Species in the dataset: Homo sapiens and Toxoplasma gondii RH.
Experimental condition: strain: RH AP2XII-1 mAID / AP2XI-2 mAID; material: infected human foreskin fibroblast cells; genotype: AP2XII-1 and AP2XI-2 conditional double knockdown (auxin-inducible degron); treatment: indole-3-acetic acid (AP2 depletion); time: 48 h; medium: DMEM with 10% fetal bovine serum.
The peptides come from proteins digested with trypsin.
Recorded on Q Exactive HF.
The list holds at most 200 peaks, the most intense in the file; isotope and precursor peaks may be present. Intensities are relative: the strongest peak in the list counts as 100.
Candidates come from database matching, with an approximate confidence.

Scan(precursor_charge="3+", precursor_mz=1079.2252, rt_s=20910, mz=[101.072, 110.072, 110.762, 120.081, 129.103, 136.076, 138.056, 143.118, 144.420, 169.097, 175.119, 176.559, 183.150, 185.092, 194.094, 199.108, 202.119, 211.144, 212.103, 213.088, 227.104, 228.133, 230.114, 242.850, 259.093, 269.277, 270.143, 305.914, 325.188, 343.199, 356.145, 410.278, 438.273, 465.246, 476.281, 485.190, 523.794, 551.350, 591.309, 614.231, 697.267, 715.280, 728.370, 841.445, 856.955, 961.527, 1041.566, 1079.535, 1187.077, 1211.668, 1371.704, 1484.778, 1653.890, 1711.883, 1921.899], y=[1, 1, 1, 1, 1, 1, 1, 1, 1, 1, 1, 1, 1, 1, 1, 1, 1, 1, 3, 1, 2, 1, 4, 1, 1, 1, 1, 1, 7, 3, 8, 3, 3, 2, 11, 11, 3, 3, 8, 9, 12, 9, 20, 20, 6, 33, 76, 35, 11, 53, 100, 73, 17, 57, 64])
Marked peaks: 1371.704 (y12), 1041.566 (y9), 1484.778 (y13), 1711.883 (y16), 1211.668 (y11), 961.527 (y18++), 728.370 (y6), 841.445 (y7), 485.190 (int. PEEE), 476.281 (y4), 715.280 (int. PEEEET), 614.231 (int. PEEEE), 591.309 (y5), 356.145 (int. PEE), 325.188 (b3-H2O), 230.114 (b2), 438.273 (int. PLGGI), 551.350 (int. PLGGIL), 212.103 (b2-H2O), 343.199 (b3), 227.104 (int. PE), 199.108 (int. PE-CO), 228.133 (int. LGG), 213.088 (b2-NH3), 175.119 (y1), 259.093 (int. EE), 211.144 (int. LP), 202.119 (a2), 183.150 (int. LP-CO), 169.097 (int. AP), 101.072 (a1), 110.072 (immonium H)
ID: QTLPEEEETVSAPLGGILC[Carbamidomethyl]GISILHDSTIR (very likely)
Molecular formula: C139H231N37O49S; Calculated monoisotopic mass: 3234.6442 Da; Share of listed intensity explained: 76%; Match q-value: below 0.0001; Measured neutral mass: 3234.654 Da; Residues whose order the peaks leave open: Q1-T2, P4-A12, P13-L14, G15-I17, G20-I21, S22-I23, S27-I29